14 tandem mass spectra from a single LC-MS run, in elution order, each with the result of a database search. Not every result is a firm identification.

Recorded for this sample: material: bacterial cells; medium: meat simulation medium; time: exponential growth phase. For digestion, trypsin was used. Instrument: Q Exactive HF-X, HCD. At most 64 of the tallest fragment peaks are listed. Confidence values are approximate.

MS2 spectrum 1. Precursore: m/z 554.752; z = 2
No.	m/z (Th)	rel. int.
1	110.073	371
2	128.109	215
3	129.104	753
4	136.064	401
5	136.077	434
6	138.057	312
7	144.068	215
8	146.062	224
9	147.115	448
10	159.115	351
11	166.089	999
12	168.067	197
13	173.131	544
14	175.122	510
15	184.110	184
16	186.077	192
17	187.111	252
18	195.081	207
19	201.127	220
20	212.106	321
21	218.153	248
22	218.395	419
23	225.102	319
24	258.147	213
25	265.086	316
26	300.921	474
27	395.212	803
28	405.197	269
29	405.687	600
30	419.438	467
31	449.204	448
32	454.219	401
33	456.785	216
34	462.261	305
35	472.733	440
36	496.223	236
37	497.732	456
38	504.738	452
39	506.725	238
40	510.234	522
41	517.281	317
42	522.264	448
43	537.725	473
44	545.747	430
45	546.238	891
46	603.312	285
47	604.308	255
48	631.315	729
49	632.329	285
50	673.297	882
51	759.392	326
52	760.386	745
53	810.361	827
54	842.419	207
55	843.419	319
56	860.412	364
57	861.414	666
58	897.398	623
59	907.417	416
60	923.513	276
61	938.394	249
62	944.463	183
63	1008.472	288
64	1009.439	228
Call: NPSHYN[Deamidated]GYR
Chance of being right: 0.99
Elemental formula: C48H65N15O16
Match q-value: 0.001
From protein: Peptide methionine sulfoxide reductase MsrA (msrA, A0AAW8REB5)
Fragment assignments: y(1) 175.122; y(3) 395.212; y(4) 510.234; y(5) 673.297; y(6) 810.361; y(6)++ 405.687; y(7) 897.398; y(7)++ 449.204; y(8)++ 497.732; b(2) 212.106; b(2)-NH3 195.081; a(2) 184.110; precursor-H2O++ 545.747; precursor-NH3++ 546.238; imm. H 110.073; imm. Y 136.077

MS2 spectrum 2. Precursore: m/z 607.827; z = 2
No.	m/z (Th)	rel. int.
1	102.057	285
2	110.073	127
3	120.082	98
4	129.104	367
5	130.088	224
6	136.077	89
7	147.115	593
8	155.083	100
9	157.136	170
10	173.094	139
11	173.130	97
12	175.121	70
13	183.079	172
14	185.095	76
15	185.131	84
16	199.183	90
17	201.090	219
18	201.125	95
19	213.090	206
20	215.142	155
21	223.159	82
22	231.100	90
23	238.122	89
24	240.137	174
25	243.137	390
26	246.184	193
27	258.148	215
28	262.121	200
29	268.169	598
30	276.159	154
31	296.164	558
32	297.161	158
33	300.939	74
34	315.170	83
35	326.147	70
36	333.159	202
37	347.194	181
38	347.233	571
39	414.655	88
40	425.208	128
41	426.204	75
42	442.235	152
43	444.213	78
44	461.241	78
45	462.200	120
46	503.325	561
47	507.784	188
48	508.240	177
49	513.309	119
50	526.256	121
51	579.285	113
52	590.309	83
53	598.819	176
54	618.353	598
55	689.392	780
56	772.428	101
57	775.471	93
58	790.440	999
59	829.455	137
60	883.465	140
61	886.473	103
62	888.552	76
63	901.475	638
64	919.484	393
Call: EAIE[Dehydrated]TADGVTVK
Chance of being right: 0.85
Lower-ranked matches: EAIET[Dehydrated]ADGVTVK - 0.05
The site of the modification is ambiguous.
Elemental formula: C52H87N13O20
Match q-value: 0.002
Fragment assignments for the leading candidate: y(1) 147.115; y(2) 246.184; y(3) 347.233; y(5) 503.325; y(6) 618.353; y(7) 689.392; y(8) 790.440; y(9) 901.475; y(10)++ 507.784; b(2) 201.090; b(4) 425.208; b(5) 526.256; y(1)-H2O 129.104; y(1)-NH3 130.088; y(8)-H2O 772.428; y(9)-H2O 883.465; y(9)-H2O++ 442.235; b(2)-H2O 183.079; b(3)-H2O 296.164; b(6)-H2O 579.285; a(1) 102.057; a(2) 173.094; precursor-H2O++ 598.819; AI-CO internal 157.136; VT-CO internal 173.130; E[Dehydrated]T-CO internal 185.095; AI internal 185.131; VT internal 201.125; E[Dehydrated]T internal 213.090; GVT-H2O internal 240.137; GVT internal 258.148

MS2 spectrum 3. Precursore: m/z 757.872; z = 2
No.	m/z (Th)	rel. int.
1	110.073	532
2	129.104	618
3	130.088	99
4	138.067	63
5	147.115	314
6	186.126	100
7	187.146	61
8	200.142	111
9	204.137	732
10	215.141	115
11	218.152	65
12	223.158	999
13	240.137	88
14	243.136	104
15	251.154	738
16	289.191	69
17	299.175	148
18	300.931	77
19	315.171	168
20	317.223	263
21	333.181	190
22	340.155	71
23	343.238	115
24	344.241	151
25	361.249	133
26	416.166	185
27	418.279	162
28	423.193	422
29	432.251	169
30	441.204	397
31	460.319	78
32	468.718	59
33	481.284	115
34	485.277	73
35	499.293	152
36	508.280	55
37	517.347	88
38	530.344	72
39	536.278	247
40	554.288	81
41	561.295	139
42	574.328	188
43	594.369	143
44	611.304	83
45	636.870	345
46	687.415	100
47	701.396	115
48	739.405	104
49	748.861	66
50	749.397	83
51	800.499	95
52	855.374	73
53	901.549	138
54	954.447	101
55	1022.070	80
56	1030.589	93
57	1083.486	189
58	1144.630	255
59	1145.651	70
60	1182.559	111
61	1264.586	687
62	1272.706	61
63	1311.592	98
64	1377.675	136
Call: HIGEDGYT[Dehydrated]VEVEGK
Chance of being right: 0.35
Lower-ranked matches: HIGED[Dehydrated]GYTVEVEGK - 0.35; HIGE[Dehydrated]DGYTVEVEGK - 0.15
The site of the modification is ambiguous.
From protein: Chaperone protein DnaK (dnaK, A0AAW8R8X6)
Fragment assignments for the leading candidate: y(1) 147.115; y(2) 204.137; y(3) 333.181; y(4) 432.251; y(5) 561.295; y(12) 1264.586; y(13) 1377.675; b(2) 251.154; b(8) 855.374; b(9) 954.447; b(10) 1083.486; b(11) 1182.559; b(12) 1311.592; y(1)-H2O 129.104; y(1)-NH3 130.088; y(2)-H2O 186.126; y(3)-H2O 315.171; b(9)-H2O++ 468.718; a(2) 223.158; precursor-H2O++ 748.861; imm. H 110.073

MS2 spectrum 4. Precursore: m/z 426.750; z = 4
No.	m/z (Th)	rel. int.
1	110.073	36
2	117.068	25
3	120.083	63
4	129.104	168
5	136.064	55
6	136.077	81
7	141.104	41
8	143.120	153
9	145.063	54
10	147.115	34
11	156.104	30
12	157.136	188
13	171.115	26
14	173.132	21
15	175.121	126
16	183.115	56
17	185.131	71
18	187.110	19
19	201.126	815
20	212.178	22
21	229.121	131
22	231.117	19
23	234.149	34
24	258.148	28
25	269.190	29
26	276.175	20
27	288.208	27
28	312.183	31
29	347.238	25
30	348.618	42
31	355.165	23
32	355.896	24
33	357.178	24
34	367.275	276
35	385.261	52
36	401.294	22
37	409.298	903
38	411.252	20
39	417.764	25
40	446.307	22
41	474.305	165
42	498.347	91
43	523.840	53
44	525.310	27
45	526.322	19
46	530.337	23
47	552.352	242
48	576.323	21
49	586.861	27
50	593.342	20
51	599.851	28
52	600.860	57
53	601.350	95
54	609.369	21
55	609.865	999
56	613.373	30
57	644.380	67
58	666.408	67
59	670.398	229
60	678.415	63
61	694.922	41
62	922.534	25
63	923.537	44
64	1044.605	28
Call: DLSGIN[Deamidated]GVIRPGIVHR
Chance of being right: 0.99
Elemental formula: C74H126N24O22
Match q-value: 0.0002
Fragment assignments: y(1) 175.121; y(2) 312.183; y(3) 411.252; y(6) 678.415; y(7)++ 417.764; y(8)++ 474.305; y(9)++ 523.840; y(10)++ 552.352; y(11)++ 609.865; y(12)++ 666.408; y(13)++ 694.922; b(2) 229.121; y(11)-NH3++ 601.350; b(4)-H2O 355.165; a(2) 201.126; SG-CO internal 117.068; GI-CO internal 143.120; SG internal 145.063; GI internal 171.115; LSG internal 258.148; imm. H 110.073

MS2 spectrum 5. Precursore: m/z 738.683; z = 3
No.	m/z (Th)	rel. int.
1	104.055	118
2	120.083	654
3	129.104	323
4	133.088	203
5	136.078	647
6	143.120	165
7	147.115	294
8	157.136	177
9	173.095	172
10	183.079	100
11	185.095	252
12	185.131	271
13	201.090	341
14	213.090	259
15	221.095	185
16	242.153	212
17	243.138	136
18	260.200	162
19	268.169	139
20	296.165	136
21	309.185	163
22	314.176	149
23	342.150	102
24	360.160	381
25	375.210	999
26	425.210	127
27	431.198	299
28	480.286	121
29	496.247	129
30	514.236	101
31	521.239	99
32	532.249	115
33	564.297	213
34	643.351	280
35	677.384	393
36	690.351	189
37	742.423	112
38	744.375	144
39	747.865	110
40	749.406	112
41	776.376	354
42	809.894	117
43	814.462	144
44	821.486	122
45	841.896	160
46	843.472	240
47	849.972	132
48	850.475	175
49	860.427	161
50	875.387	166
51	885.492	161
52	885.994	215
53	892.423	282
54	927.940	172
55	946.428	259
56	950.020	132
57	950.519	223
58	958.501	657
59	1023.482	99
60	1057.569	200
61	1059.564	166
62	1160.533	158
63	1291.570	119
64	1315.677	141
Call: DPFATMGN[Deamidated]GVSLNHM[Oxidation]YSVTR
Chance of being right: 0.85
Elemental formula: C94H144N26O32S2
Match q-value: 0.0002
From protein: Arginine deiminase (arcA, A0AAW8RAT9)
Fragment assignments: y(8) 1023.482; y(12)++ 690.351; y(13)++ 747.865; y(14)++ 776.376; y(15)++ 841.896; y(16)++ 892.423; y(17)++ 927.940; b(2) 213.090; b(3) 360.160; b(4) 431.198; b(5) 532.249; y(14)-CH4SO++ 744.375; y(15)-CH4SO++ 809.894; y(16)-CH4SO++ 860.427; b(3)-H2O 342.150; b(5)-H2O 514.236; a(2) 185.095; imm. M 104.055; imm. F 120.083; imm. Y 136.078

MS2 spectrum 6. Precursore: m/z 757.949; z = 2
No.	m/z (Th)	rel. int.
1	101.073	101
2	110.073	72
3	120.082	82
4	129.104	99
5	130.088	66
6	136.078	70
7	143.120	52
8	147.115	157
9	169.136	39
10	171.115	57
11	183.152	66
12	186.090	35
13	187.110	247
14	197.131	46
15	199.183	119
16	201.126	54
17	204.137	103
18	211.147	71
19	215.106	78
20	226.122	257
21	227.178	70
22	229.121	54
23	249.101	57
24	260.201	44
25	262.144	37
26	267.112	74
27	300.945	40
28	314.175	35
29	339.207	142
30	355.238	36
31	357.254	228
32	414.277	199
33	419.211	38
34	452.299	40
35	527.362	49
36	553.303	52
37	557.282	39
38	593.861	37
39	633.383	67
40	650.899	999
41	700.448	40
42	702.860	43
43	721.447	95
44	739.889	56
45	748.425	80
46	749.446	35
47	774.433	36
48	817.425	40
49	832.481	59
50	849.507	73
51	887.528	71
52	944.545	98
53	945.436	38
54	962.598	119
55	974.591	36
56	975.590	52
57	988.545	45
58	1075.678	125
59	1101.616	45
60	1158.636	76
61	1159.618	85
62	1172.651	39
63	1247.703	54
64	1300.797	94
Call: DVPQLIQH[Carbamidomethyl]GLPLK
Chance of being right: 0.65
Lower-ranked matches: DVPQLIQH[Carbamidomethyl]LGPLK - 0.05
The peaks leave doubt about the order of one residue pair.
Fragment assignments for the leading candidate: y(1) 147.115; y(2) 260.201; y(3) 357.254; y(5) 527.362; y(6) 721.447; y(7) 849.507; y(8) 962.598; y(9) 1075.678; y(11) 1300.797; y(11)++ 650.899; b(2) 215.106; b(5) 553.303; b(10) 1158.636; y(1)-H2O 129.104; y(1)-NH3 130.088; y(7)-NH3 832.481; y(10)-NH3++ 593.861; a(2) 187.110; GL-CO internal 143.120; VP-CO internal 169.136; GL internal 171.115; LP-CO internal 183.152; VP internal 197.131; LI-CO internal 199.183; LP internal 211.147; PQ internal 226.122; LI internal 227.178; PQL internal 339.207; QLI internal 355.238; PQLIQH[Carbamidomethyl] internal 774.433; imm. Q 101.073; imm. H 110.073

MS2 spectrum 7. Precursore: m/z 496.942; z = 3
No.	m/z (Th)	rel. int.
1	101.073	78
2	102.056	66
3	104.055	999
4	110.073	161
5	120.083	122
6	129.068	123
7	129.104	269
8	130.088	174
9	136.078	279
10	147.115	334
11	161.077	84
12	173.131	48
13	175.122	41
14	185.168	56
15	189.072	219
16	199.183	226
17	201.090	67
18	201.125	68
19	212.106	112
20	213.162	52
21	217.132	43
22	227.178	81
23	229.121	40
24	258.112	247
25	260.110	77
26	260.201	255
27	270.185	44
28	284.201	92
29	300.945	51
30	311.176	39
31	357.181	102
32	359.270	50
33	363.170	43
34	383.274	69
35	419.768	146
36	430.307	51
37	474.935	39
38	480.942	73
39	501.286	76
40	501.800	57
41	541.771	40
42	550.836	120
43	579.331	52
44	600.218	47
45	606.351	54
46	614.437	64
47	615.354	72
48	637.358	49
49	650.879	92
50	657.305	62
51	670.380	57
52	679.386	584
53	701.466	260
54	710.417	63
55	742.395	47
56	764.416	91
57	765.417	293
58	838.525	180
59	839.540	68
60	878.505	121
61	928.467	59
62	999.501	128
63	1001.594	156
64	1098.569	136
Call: none found

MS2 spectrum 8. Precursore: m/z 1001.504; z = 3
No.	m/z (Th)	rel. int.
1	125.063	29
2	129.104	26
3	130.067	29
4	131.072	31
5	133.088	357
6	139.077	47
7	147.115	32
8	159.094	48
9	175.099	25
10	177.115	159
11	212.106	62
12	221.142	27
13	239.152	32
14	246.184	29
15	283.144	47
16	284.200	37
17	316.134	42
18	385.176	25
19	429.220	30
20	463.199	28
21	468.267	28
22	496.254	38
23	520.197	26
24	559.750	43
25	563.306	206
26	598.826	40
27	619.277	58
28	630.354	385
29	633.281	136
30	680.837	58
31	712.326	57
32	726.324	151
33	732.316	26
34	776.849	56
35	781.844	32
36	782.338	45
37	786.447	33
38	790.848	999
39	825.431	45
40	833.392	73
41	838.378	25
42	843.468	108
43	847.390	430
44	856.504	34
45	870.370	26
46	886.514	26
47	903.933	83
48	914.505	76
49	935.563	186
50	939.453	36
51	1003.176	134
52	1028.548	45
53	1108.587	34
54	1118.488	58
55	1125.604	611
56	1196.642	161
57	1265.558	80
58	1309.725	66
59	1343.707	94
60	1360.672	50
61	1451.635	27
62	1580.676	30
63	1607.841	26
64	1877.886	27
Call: N[Ammonia-loss]NGGGHVNHTFFWEILAPNAGGVPTGEVK
Chance of being right: 0.30
Lower-ranked matches: NN[Ammonia-loss]GGGHVNHTFFWEILAPNAGGVPTGEVK - 0.30; NNGGGHVN[Ammonia-loss]HTFFWEILAPNAGGVPTGEVK - 0.05
The site of the modification is ambiguous.
Fragment assignments for the leading candidate: y(1) 147.115; y(2) 246.184; y(6) 630.354; y(8) 786.447; y(9) 843.468; y(10) 914.505; y(11) 1028.548; y(12) 1125.604; y(12)++ 563.306; y(13) 1196.642; y(13)++ 598.826; y(14) 1309.725; b(6) 520.197; b(9) 870.370; b(11) 1118.488; b(11)++ 559.750; b(12) 1265.558; b(12)++ 633.281; b(13) 1451.635; b(13)++ 726.324; b(14) 1580.676; b(14)++ 790.848; b(15)++ 847.390; b(16)++ 903.933; b(17) 1877.886; b(17)++ 939.453; y(1)-H2O 129.104; y(12)-NH3 1108.587; b(14)-H2O++ 781.844; b(14)-NH3++ 782.338; b(15)-H2O++ 838.378; PN internal 212.106; APN internal 283.144; WE internal 316.134; PTGE internal 385.176; WEI internal 429.220; imm. W 159.094

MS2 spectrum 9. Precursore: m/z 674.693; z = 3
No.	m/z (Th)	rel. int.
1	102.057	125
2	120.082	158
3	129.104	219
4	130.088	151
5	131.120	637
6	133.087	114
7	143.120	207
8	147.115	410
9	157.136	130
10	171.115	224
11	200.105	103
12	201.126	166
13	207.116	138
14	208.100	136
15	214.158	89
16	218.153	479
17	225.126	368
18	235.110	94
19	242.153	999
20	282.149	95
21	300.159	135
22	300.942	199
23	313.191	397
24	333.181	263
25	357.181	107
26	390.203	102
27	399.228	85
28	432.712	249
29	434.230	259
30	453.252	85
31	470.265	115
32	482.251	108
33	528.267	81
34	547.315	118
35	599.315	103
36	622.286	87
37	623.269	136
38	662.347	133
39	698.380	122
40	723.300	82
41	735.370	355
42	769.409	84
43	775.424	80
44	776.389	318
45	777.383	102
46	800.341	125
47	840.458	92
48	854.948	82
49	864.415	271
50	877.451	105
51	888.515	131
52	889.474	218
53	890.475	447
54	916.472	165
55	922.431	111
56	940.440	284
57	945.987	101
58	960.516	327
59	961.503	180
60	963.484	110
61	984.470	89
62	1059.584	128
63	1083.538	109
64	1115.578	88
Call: unknown

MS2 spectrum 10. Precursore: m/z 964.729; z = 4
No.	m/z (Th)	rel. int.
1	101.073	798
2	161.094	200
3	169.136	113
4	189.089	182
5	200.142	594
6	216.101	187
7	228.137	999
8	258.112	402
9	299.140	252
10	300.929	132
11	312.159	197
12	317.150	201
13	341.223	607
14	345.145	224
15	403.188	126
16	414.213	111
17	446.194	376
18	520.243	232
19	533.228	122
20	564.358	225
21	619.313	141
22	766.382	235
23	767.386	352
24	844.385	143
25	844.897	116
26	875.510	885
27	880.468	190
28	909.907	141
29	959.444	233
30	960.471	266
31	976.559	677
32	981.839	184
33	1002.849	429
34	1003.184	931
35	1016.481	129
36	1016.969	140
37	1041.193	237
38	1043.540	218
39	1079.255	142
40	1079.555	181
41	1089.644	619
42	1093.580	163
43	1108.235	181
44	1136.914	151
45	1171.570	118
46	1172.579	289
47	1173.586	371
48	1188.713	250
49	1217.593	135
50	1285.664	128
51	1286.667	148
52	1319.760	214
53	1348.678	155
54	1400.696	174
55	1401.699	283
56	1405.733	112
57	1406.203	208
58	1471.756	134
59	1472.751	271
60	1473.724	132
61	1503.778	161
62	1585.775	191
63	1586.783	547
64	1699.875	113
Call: TSQESSLDPVDYSM[Oxidation]LHYGLEHEMVITPVDYLLR isolated at M+2
Chance of being right: 0.70
Lower-ranked matches: TSQESSLDPVDYSMLHYGLEHEM[Oxidation]VITPVDYLLR isolated at M+2 - 0.05
The site of the modification is ambiguous.
Fragment assignments for the leading candidate: y(4) 564.358; y(7) 875.510; y(8) 976.559; y(9) 1089.644; y(10) 1188.713; y(11) 1319.760; y(25)+++ 1002.849; y(26)+++ 1041.193; y(29)+++ 1136.914; b(2) 189.089; b(3) 317.150; b(4) 446.194; b(5) 533.228; b(3)-H2O 299.140; a(2) 161.094; DPV internal 312.159; SQE internal 345.145; SSLD internal 403.188; imm. Q 101.073; y(25)+++ M+1 1003.184

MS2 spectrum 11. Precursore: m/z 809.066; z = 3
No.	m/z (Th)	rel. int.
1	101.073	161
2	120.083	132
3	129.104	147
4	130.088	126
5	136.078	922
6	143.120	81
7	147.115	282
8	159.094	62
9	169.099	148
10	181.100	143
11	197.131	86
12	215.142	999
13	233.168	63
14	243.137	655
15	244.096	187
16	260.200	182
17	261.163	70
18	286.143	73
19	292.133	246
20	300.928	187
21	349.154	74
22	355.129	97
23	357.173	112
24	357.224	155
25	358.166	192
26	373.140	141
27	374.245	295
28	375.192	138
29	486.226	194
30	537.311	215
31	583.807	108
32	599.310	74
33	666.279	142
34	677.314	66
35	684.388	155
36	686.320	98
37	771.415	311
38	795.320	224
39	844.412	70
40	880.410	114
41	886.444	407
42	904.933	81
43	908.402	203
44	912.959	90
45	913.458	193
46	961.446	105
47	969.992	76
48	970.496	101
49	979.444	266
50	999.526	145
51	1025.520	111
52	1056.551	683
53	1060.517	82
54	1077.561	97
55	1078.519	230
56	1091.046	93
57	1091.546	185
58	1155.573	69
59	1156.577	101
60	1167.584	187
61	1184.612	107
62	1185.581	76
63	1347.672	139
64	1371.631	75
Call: IEDQLGDLAVYQGLDSFYNLK, carrying an aluminium ion in place of three protons (+23.958 Da) at an undetermined site
Chance of being right: 0.90
From protein: Enolase (eno, A0A2R7ZY60)
Fragment assignments: y(1) 147.115; y(2) 260.200; y(3) 374.245; y(4) 537.311; y(6) 771.415; y(7) 886.444; y(8) 999.526; y(9) 1056.551; y(10) 1184.612; y(11) 1347.672; b(2) 243.137; b(3) 358.166; b(4) 486.226; b(5) 599.310; b(7) 795.320; b(8) 908.402; b(9) 979.444; b(10) 1078.519; y(1)-H2O 129.104; y(1)-NH3 130.088; y(10)-NH3 1167.584; y(10)-H2O++ 583.807; y(16)-H2O++ 904.933; a(2) 215.142; a(8) 880.410; DQ internal 244.096; GLD internal 286.143; YQ internal 292.133; YQG internal 349.154; EDQ-H2O internal 355.129; EDQ internal 373.140; imm. Q 101.073; imm. F 120.083; imm. Y 136.078

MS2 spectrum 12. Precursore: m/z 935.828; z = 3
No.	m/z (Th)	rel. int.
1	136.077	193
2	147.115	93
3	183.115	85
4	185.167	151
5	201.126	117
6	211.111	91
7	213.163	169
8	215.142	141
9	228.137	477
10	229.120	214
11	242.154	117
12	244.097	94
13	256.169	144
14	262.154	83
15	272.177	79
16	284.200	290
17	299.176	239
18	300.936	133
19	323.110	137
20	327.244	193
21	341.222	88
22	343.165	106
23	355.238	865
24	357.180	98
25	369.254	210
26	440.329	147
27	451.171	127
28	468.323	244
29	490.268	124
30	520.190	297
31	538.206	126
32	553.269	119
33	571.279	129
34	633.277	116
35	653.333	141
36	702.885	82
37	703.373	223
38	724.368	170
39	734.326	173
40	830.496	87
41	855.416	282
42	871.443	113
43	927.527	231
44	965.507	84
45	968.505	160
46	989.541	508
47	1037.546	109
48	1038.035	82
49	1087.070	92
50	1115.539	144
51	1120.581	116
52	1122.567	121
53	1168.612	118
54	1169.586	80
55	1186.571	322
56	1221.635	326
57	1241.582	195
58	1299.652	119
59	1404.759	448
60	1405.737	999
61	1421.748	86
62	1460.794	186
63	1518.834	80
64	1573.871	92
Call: LNLEYVDLLLIHQPYN[Deamidated]DVYGAWR
Chance of being right: 0.50
Fragment assignments: y(10) 1241.582; y(17)++ 1037.546; y(18)++ 1087.070; y(19)++ 1168.612; b(2) 228.137; b(3) 341.222; b(2)-NH3 211.111; imm. Y 136.077

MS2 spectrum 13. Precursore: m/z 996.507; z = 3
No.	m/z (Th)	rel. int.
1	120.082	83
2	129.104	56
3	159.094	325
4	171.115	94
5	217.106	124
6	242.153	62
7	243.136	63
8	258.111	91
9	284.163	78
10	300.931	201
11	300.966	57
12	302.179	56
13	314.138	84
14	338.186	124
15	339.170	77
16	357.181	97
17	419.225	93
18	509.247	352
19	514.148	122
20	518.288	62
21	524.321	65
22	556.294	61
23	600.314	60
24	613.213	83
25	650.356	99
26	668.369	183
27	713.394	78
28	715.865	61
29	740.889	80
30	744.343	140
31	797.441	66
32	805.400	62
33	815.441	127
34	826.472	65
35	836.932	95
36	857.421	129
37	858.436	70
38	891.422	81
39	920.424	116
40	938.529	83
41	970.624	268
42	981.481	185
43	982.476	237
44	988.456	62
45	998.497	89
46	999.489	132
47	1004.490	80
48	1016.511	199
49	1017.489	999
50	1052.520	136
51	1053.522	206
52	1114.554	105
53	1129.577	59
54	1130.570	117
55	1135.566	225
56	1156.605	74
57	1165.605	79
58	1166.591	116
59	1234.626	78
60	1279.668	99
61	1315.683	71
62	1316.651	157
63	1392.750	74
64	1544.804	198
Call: VAAPDTIFPFGQAENIWLPN[Deamidated]ATDIEEK
Chance of being right: 0.90
Elemental formula: C137H203N31O44
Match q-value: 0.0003
From protein: Alpha-ketoacid dehydrogenase subunit beta (CKN69_11245, A0A2R8A1G3)
Fragment assignments: y(4) 518.288; y(7) 805.400; y(8) 920.424; y(9) 1017.489; y(9)++ 509.247; y(10) 1130.570; y(11) 1316.651; b(2) 171.115; b(3) 242.153; b(7) 668.369; b(8) 815.441; b(13) 1315.683; y(1)-H2O 129.104; b(7)-H2O 650.356; PDT internal 314.138; ENI-H2O internal 339.170; ENI internal 357.181; imm. F 120.082; imm. W 159.094

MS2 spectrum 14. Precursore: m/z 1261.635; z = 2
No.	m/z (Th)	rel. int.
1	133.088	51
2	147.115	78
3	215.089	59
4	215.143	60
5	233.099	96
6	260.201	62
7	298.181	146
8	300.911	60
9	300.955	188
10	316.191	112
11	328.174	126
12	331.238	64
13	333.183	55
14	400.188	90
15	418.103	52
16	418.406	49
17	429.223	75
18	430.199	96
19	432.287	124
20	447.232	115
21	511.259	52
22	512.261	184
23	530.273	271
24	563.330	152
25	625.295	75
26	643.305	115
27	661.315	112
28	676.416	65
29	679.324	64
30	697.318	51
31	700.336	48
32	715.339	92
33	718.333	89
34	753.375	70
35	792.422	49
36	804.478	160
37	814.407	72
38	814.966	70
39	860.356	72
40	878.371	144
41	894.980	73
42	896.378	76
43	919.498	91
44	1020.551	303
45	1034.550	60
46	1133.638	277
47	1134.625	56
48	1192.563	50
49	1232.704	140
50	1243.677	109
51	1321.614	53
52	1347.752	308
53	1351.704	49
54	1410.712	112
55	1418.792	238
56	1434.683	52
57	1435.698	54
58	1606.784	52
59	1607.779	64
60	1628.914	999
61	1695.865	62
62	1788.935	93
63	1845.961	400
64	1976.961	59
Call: no peptide assigned